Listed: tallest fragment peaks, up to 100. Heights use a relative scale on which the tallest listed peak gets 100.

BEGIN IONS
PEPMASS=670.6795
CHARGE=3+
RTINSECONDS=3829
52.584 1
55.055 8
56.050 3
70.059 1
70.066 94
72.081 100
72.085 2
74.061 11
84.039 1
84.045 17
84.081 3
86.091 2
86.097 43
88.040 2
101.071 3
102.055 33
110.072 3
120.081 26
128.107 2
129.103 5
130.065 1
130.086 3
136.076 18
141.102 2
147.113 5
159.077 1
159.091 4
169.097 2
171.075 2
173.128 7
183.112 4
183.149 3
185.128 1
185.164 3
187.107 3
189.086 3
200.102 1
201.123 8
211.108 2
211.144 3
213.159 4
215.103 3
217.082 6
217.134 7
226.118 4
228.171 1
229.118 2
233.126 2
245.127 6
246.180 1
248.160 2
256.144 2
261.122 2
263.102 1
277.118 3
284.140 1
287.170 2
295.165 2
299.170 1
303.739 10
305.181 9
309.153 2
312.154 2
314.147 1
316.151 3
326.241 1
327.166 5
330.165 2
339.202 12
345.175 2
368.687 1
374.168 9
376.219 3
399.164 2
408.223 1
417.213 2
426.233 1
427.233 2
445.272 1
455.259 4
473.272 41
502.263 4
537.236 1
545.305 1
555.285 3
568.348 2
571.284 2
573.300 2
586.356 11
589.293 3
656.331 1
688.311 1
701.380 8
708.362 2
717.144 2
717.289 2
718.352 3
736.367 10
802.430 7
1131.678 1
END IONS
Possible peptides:
1. YPIQSFPFEVTDLPAGTK [99%]
Mods: none; Molecular formula: C95H140N20O28; Precursor error: +1.0 ppm; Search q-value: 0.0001; Taxon: Fructobacillus tropaeoli; Observed mass: 2009.017 Da
Interpreted peaks:
P immonium 70.066
V immonium 72.081
y1^2+ 74.061
E-H2O immonium 84.045
K-NH3 immonium 84.081
L/I immonium 86.097
D immonium 88.040
Q immonium 101.071
E immonium 102.055
F immonium 120.081
y1-H2O 129.103
y1-NH3 130.086
Y immonium 136.076
PA-CO internal 141.102
y1 147.113
GT internal 159.077
PA internal 169.097
VT-CO internal 173.128
VT-H2O internal 183.112
PI-CO internal 183.149
TD-CO internal 189.086
VT internal 201.123
EV-H2O internal 211.108
PI internal 211.144
TD internal 217.082
FP-CO internal 217.134
PAG internal 226.118
EV internal 229.118
a2 233.126
FP internal 245.127
y2 248.160
b2 261.122
FE internal 277.118
y3-H2O 287.170
y3 305.181
EVT-H2O internal 312.154
VTD internal 316.151
PAGT internal 327.166
EVT internal 330.165
PIQ internal 339.202
PFE internal 374.168
y4 376.219
PIQS internal 426.233
y5-H2O 455.259
y5 473.272
b4 502.263
y6-H2O 568.348
b5-H2O 571.284
PIQSF internal 573.300
y6 586.356
b5 589.293
y7 701.380
b6-H2O 718.352
b6 736.367
y8 802.430

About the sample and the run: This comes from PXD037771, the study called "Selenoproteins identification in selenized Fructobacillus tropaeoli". The sample was prepared from Fructobacillus tropaeoli. The sample: strain: CRL 2034; material: cell-free extract; medium: MRSf; time: 24 h growth; extract: size-exclusion chromatography selenium peak fraction, trypsin digest. Digestion: trypsin. Spectra from Q Exactive HF, fragmentation method HCD.